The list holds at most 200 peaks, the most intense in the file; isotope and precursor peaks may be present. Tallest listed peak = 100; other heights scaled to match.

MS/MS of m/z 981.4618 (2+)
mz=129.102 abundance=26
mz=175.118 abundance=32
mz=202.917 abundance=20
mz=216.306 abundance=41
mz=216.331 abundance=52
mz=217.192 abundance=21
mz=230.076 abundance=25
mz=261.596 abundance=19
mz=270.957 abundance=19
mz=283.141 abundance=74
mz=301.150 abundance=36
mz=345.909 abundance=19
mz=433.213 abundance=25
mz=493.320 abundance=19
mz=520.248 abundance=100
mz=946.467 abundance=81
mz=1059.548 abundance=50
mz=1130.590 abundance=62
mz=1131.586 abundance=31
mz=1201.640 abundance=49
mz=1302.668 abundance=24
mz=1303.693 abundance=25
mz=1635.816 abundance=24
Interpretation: GDGVTDDTAAINQAISSGNR (confidence 0.90)
Modified residues: none
Chemical formula: C77H128N26O34
Monoisotopic mass: 1960.9086 Da
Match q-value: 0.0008
Measured neutral mass: 1960.909 Da
Peak identities: 175.118 y1, 230.076 b3, 433.213 y4, 520.248 y5, 946.467 y9, 1059.548 y10, 1130.590 y11, 1131.586 y11 13C, 1201.640 y12, 1302.668 y13

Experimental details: The biological source of the sample is Aspergillus fumigatus CEA10. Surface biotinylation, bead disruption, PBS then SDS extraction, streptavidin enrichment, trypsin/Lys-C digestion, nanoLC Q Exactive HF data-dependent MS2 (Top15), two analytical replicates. Sample details: strain: CEA10; extract: SDS buffer extract. Proteins were cut into peptides with trypsin. Instrument used: Q Exactive HF.